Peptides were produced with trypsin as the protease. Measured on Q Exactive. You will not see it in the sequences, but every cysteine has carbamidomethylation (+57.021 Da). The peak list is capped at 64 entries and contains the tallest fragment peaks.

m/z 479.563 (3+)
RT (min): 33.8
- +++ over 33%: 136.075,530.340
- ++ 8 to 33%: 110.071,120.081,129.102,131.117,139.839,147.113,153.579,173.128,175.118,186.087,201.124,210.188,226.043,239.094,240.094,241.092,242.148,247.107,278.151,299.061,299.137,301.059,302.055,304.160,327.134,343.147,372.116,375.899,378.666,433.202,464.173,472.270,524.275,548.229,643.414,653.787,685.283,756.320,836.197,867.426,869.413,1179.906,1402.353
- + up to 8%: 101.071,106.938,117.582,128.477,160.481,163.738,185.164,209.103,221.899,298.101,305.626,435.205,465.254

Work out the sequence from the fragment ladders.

Precursor m/z = 479.563, charge = 3+, neutral mass = 1435.667 Da.

The y-ion series, read from the C-terminus, with a start of 19.018 (water plus a proton):
y1 175.118: +156.100 = R
y2 304.160: +129.042 = E
y3 433.202: +129.042 = E
y4 548.229: +115.027 = D
y5 685.283: +137.054 = H
y6 756.320: +71.037 = A
y7 869.413: +113.093 = L/I
Gap between the last y ion and the whole peptide (MH+): 567.26 = a gap that this step does not resolve

Sequence with mass gaps: (567.26 Da)LAHDEER. L stands for leucine or isoleucine, which have the same mass.

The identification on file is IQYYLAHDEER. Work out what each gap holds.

567.26: IQYY, 567.269 by calculation
The peptide's calculated mass is 1435.673 Da.

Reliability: almost certain, 99%
Ion assignments: y1+ (175.12), y2+ (304.16), y3+ (433.20), y4+ (548.23), y5+ (685.28), y5++ (343.15), y6+ (756.32), y6++ (378.67), y7+ (869.41), y7++ (435.21), b2+ (242.15), y10-NH3++ (653.79), immonium Q (101.07), immonium H (110.07), immonium Y (136.08)